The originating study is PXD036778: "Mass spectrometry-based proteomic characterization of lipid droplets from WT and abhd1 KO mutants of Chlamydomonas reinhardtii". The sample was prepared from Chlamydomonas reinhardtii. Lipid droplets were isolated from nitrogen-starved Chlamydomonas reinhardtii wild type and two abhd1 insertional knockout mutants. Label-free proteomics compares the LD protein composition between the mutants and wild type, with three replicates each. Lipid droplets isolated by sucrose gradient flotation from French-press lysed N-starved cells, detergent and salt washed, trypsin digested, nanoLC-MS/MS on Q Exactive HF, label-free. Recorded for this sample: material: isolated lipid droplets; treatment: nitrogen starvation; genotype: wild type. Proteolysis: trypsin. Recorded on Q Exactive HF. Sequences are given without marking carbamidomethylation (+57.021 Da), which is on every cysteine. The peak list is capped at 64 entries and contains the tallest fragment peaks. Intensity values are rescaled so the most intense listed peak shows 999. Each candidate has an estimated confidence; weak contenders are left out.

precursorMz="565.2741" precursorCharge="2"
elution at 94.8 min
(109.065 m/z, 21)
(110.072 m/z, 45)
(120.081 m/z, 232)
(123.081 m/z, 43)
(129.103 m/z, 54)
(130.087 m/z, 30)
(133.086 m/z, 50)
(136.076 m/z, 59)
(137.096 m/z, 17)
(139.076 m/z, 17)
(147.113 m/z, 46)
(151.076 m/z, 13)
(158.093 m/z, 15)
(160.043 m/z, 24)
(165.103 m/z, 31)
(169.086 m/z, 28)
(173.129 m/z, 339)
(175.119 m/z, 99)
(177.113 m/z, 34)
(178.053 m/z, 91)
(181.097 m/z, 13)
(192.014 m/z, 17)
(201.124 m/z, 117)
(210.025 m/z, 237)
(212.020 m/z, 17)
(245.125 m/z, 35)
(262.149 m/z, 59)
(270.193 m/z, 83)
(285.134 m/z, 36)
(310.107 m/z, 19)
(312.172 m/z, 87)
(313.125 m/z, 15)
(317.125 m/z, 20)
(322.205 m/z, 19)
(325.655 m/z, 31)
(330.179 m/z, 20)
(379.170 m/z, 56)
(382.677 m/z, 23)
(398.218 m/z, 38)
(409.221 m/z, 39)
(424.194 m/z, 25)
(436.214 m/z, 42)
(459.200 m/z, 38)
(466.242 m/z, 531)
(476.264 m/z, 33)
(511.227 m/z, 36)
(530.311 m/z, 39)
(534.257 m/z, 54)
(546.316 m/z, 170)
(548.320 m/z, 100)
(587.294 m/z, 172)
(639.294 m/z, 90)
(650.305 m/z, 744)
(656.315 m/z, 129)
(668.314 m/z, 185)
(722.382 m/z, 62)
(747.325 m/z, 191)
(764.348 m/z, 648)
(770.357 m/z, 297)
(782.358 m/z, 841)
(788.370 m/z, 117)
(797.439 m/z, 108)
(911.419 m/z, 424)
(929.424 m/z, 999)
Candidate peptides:
1) SLFNW(ox)GFSR: fairly confident, 90%
Molecular formula: C53H72N14O14 | Precursor error: -1.4 ppm | Explained intensity: 65% | Cleavages seen: 7 of 8 | Protein: Long-chain-fatty-acid--CoA ligase (CHLRE_13g566650v5, A0A2K3CZB0) | Taxon: Chlamydomonas reinhardtii
Fragment ions:
(109.065 m/z, 21) "unassigned"
(110.072 m/z, 45) "unassigned"
(120.081 m/z, 232) "Imm-F"
(123.081 m/z, 43) "unassigned"
(129.103 m/z, 54) "unassigned"
(130.087 m/z, 30) "unassigned"
(133.086 m/z, 50) "unassigned"
(136.076 m/z, 59) "unassigned"
(137.096 m/z, 17) "unassigned"
(139.076 m/z, 17) "unassigned"
(147.113 m/z, 46) "unassigned"
(151.076 m/z, 13) "unassigned"
(158.093 m/z, 15) "y1-NH3"
(160.043 m/z, 24) "unassigned"
(165.103 m/z, 31) "unassigned"
(169.086 m/z, 28) "unassigned"
(173.129 m/z, 339) "a2"
(175.119 m/z, 99) "y1"
(177.113 m/z, 34) "unassigned"
(178.053 m/z, 91) "unassigned"
(181.097 m/z, 13) "unassigned"
(192.014 m/z, 17) "unassigned"
(201.124 m/z, 117) "b2"
(210.025 m/z, 237) "unassigned"
(212.020 m/z, 17) "unassigned"
(245.125 m/z, 35) "y2-NH3"
(262.149 m/z, 59) "y2"
(270.193 m/z, 83) "unassigned"
(285.134 m/z, 36) "unassigned"
(310.107 m/z, 19) "unassigned"
(312.172 m/z, 87) "unassigned"
(313.125 m/z, 15) "unassigned"
(317.125 m/z, 20) "internal NW(ox)"
(322.205 m/z, 19) "unassigned"
(325.655 m/z, 31) "y5-H2O 2+"
(330.179 m/z, 20) "b3-H2O"
(379.170 m/z, 56) "unassigned"
(382.677 m/z, 23) "y6-H2O 2+"
(398.218 m/z, 38) "unassigned"
(409.221 m/z, 39) "y3"
(424.194 m/z, 25) "unassigned"
(436.214 m/z, 42) "unassigned"
(459.200 m/z, 38) "unassigned"
(466.242 m/z, 531) "y4"
(476.264 m/z, 33) "unassigned"
(511.227 m/z, 36) "unassigned"
(530.311 m/z, 39) "unassigned"
(534.257 m/z, 54) "unassigned"
(546.316 m/z, 170) "unassigned"
(548.320 m/z, 100) "unassigned"
(587.294 m/z, 172) "unassigned"
(639.294 m/z, 90) "unassigned"
(650.305 m/z, 744) "y5-H2O"
(656.315 m/z, 129) "unassigned"
(668.314 m/z, 185) "y5"
(722.382 m/z, 62) "unassigned"
(747.325 m/z, 191) "unassigned"
(764.348 m/z, 648) "y6-H2O"
(770.357 m/z, 297) "unassigned"
(782.358 m/z, 841) "y6"
(788.370 m/z, 117) "unassigned"
(797.439 m/z, 108) "unassigned"
(911.419 m/z, 424) "y7-H2O"
(929.424 m/z, 999) "y7"